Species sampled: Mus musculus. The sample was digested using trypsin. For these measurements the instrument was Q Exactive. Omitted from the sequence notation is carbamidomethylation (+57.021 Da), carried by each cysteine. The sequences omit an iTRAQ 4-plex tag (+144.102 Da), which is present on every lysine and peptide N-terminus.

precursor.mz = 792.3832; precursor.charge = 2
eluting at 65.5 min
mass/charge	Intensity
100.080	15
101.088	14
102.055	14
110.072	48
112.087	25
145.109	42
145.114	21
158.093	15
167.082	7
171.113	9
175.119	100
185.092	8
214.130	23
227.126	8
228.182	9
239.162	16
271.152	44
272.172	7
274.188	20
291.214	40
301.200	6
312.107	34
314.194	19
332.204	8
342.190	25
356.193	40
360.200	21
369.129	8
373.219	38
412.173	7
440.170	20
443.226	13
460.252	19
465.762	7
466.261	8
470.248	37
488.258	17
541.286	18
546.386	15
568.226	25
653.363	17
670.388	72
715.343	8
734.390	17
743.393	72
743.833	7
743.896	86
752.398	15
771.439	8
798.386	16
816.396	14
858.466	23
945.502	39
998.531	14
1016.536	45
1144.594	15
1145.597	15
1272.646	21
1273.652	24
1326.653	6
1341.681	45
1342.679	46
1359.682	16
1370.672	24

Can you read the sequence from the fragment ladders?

The precursor, m/z 792.3832 with charge state 2+, has neutral mass 1582.752 Da.

y series | from C-terminus | start H2O + H+ (19.018):
y1 175.119: +156.101 = R
y3 373.219: +198.100 = perhaps P + T (order unknown)
y4 460.252: +87.033 = S
y6 670.388: +210.136 = perhaps L/I + P (order unknown)
y7 771.439: +101.051 = T
y8 858.466: +87.027 = S
y9 945.502: +87.036 = S
y10 1016.536: +71.034 = A
y11 1144.594: +128.058 = Q
y? 1272.646: +128.052 = perhaps Q, or A + G (order unknown)
From the last y ion to the whole peptide (MH+): 311.11 = S(+79.97) with the terminal +144.10

b series, reading in from the N-terminus, initial value a proton (1.007):
b1 312.107: +311.100 = S(+79.97) with the terminal +144.10
b2 369.129: +57.022 = G
b3 440.170: +71.041 = A
b4 568.226: +128.056 = Q

Together the steps give S[Phospho]GAQASST(210.136 Da)S(198.100 Da)R, with each open stretch written as its mass.

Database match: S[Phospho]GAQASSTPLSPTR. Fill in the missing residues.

210.136 Da is PL, whose residues add up to 210.137.
198.100 Da is PT, whose residues add up to 198.100.
Peptide mass: 1582.747 Da (calculated).

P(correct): 99%
Assignments: {"112.087": "imm(R-NH3)", "145.109": "intact tag", "158.093": "y1-NH3", "167.082": "internal SP-H2O", "175.119": "y1", "185.092": "internal SP", "271.152": "b2-H3PO4", "312.107": "b1", "342.190": "b3-H3PO4", "356.193": "y3-NH3", "369.129": "b2", "373.219": "y3", "412.173": "a3", "440.170": "b3", "443.226": "y4-NH3", "460.252": "y4", "470.248": "b4-H3PO4", "541.286": "b5-H3PO4", "568.226": "b4", "653.363": "y6-NH3", "670.388": "y6", "715.343": "b7-H3PO4", "743.393": "parent-H3PO4(2+)", "743.896": "parent-H3PO4(2+)+i", "771.439": "y7", "816.396": "b8-H3PO4", "858.466": "y8", "945.502": "y9", "998.531": "y10-H2O", "1016.536": "y10", "1144.594": "y11", "1145.597": "y11+i", "1272.646": "y13", "1273.652": "y13+i"}